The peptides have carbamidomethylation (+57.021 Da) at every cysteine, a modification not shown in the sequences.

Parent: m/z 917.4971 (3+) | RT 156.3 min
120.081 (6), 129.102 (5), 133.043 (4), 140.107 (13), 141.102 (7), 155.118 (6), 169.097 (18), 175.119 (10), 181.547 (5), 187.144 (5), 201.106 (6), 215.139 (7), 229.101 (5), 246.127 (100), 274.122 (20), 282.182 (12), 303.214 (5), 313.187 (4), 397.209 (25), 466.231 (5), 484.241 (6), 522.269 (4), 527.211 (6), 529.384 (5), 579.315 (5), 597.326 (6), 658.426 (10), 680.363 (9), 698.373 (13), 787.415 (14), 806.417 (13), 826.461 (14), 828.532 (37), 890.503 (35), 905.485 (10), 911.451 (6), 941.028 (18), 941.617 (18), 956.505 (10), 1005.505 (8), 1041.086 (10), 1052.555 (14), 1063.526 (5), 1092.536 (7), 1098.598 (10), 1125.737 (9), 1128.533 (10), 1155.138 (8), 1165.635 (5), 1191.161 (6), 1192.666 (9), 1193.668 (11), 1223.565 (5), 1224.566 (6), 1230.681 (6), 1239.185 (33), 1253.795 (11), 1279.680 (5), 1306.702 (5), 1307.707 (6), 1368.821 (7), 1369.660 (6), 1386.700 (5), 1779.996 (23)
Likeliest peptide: CIPALDSLTPANEDQK(prop)IGIEIIKR
ID confidence: good, 90%
PTMs: propionylation on K16 | Molecular formula: C120H204N32O39S | Theoretical neutral mass: 2749.4684 Da | Mass error: +0.4 ppm | Bond coverage: 15 of 23 | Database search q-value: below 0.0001 | Protein match: 60 kDa heat shock protein, mitochondrial (HSPD1, P10809) | Measured neutral mass: 2749.469 Da
Assignments:
a2: 246.127
y7: 828.532
y15²⁺: 890.503
y22²⁺: 1239.185
PALD internal: 397.209
y15: 1779.996
b2: 274.122
y8: 941.617
y16²⁺: 941.028
PA internal: 169.097
y22³⁺: 826.461
IPA internal: 282.182
y10: 1253.795
y19²⁺: 1098.598
y1: 175.119
y18²⁺: 1041.086
y5: 658.426
y9: 1125.737
y20²⁺: 1155.138
PA-CO internal: 141.102
LT internal: 215.139
y11: 1368.821
PALDSL internal: 597.326
y22-NH3²⁺: 1230.681
PANED internal: 527.211
PALDS internal: 484.241
y2: 303.214
b23-H2O²⁺: 1279.680
y4: 529.384
LT-CO internal: 187.144
QK(prop) internal: 313.187
a1: 133.043

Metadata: Species in the dataset: Escherichia coli and Homo sapiens. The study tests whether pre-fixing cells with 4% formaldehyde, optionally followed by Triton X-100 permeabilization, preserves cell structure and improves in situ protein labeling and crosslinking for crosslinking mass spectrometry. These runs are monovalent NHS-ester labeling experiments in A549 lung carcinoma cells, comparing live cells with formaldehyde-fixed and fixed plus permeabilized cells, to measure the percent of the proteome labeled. Digestion protease: trypsin. Instrument: Orbitrap Eclipse (fragmentation by HCD).